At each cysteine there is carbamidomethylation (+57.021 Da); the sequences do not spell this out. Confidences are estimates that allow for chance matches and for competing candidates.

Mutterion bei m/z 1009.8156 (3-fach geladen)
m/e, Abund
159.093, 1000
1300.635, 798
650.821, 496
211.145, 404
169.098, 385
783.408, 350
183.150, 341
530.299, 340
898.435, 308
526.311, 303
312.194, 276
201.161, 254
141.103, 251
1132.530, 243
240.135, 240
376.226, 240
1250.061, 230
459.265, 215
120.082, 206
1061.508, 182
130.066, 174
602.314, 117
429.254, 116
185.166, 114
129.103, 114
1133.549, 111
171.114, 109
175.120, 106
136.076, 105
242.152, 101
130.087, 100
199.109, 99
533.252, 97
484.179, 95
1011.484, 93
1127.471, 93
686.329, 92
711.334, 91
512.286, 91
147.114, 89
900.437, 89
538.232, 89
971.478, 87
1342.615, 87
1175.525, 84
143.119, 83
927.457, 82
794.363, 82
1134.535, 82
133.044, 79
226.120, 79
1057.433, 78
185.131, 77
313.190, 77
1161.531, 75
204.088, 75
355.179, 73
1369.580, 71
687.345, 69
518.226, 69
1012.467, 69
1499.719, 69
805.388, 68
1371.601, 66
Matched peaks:
imm F	120.082
imm C(cam)	133.044
imm Y	136.076
int(AP-CO)	141.103
imm W	159.093
int(AP)	169.098
a2	171.114
y1	175.120
int(PI-CO)	183.150
b2	199.109
int(PI)	211.145
int(APG)	226.120
int(AAP)	240.135
b3	312.194
int(PAW)	355.179
int(PIFA)	429.254
b4	459.265
b5-H2O	512.286
int(PAAYD)	518.226
y4	526.311
b5	530.299
y12²⁺	650.821
y13²⁺	686.329
y7	783.408
y8	898.435
b9	927.457
y9	1061.508
y10	1132.530
y12	1300.635
b13	1342.615
y15	1499.719
Putative peptide: TPIFAPGENCSPAWGAAPAAYDAADTHLR - 0.99
PTMs: only the fixed ones | Elemental formula: C134H195N37O42S | Mass error: +8.9 ppm | Bond coverage: 15 of 28 | Species: Homo sapiens | Neutral mass: 3026.425 Da | Residues the ladder does not order: T1-P2, P6-N9, C10-A13, G15-A16, P18-A19, A23-D25, T26-L28

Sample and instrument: The sample under study is from Homo sapiens. Experimental condition: method: Q Exactive, LC-MS/MS. The experiment used HCD for fragmentation.